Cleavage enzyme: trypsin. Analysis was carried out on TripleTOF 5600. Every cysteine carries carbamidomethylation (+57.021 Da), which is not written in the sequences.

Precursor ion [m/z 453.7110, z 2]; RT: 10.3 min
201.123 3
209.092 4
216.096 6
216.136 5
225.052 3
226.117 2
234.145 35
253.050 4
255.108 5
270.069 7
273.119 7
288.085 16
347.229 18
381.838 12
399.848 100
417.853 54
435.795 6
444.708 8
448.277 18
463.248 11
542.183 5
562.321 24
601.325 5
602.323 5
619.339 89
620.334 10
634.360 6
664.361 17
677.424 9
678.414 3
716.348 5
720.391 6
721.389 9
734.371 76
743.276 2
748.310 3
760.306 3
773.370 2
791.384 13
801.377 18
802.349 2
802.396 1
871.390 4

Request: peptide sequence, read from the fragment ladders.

The neutral mass is 905.407 Da for the 2+ precursor at m/z 453.7110.

Starting from water plus a proton (19.018), the y series reads from the C-terminus:
y2 234.145: +215.127 = possibly K + S (order not shown)
y3 347.229: +113.084 = L/I
y4 448.277: +101.048 = T
y5 562.321: +114.044 = N
y6 619.339: +57.018 = G
y7 734.371: +115.032 = D
y8 791.384: +57.013 = G
Gap from the last y ion to MH+: 115.03 = D

Starting from a proton (1.007), the b series reads from the N-terminus:
b? 288.085: +287.078 = residues left unassigned
b? 760.306: +472.221 = residues left unassigned
From the end of the b ladder to the whole peptide (MH+, less water): 128.10 = K

The complement of y 234.145 lies 87.03 from b 760.306: S

So the match is DGDGNTLSK, and its mass works out to 905.409 Da. Caveat: nothing in these steps tells L from I.

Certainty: 0.99
Fragment matches:
619.339  y6
734.371  y7
234.145  y2
562.321  y5
347.229  y3
448.277  y4
288.085  b3
791.384  y8
444.708  parent-H2O++
270.069  b3-H2O
273.119  int(GNT)
216.096  int(NT)
255.108  int(GNT-H2O)
601.325  y6-H2O
602.323  y6-NH3
216.136  y2-H2O
542.183  b6-H2O
716.348  y7-H2O
201.123  int(LS)
760.306  b8
773.370  y8-H2O
743.276  b8-NH3